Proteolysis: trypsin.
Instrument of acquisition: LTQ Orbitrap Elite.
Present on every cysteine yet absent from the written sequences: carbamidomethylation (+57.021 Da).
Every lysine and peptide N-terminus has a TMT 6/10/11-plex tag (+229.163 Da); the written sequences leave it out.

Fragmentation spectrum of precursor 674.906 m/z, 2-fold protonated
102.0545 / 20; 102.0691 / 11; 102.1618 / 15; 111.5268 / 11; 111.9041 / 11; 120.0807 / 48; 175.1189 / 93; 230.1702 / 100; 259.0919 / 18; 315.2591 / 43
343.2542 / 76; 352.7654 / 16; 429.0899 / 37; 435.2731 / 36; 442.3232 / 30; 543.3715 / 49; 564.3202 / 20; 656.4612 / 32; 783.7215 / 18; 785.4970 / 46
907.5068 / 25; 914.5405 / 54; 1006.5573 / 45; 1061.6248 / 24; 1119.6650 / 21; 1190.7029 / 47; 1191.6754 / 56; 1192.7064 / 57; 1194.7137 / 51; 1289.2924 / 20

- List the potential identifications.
  LVTLEEFLR
Confidence: high, 99%

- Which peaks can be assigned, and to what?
  102.05  imm. E
120.08  imm. F
175.12  y1
230.17  tag ion
259.09  internal-EE
315.26  a1
343.25  b1
435.27  y3
442.32  b2
543.37  b3
564.32  y4
656.46  b4
785.50  b5
914.54  b6
1006.56  y8

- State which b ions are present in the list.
  b1, b2, b3, b4, b5 and b6.